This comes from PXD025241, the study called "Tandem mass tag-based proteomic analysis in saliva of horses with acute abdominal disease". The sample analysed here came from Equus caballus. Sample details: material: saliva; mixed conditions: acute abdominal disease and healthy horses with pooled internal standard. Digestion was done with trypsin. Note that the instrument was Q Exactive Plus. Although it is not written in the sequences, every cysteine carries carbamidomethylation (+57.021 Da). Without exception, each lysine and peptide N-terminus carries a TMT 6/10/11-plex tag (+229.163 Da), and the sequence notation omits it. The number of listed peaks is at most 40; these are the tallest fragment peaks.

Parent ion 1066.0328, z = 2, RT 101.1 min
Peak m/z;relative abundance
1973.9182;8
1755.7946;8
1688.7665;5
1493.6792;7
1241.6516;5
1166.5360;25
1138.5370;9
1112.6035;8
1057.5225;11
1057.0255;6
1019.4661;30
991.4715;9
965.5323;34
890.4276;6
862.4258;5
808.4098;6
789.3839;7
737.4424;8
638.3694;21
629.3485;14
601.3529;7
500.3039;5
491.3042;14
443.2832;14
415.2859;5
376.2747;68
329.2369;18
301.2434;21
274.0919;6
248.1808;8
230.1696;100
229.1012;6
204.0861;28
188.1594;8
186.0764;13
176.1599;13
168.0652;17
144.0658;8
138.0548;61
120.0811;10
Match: VNGECTEFPMVFDK
Conf.: very strong
Modified residues: only the fixed ones | Chemical formula: C89[13C]8H149N19[15N]2O28S2 | Calculated monoisotopic mass: 2130.0531 Da | Precursor mass error: -1.0 ppm | Matched intensity: 73% | Protein match: Major allergen Equ c 1 (Q95182) | Protein's organism: Equus caballus | Observed mass: 2130.051 Da | Stretches of unproven order: P9-M10
Assigned peaks: y(1) 376.27; y(2) 491.30; y(3) 638.37; y(4) 737.44; y(6) 965.53; y(7) 1112.60; y(8) 1241.65; y(12) 1688.77; b(1) 329.24; b(2) 443.28; b(3) 500.30; b(4) 629.35; b(5) 789.38; b(6) 890.43; b(7) 1019.47; b(8) 1166.54; b(11) 1493.68; b(13) 1755.79; a(1) 301.24; a(2) 415.29; a(4) 601.35; a(6) 862.43; a(7) 991.47; a(8) 1138.54; prec-H2O++ 1057.03; prec-NH3++ 1057.52; int(PM) 229.10; imm. F 120.08; cleaved tag 230.17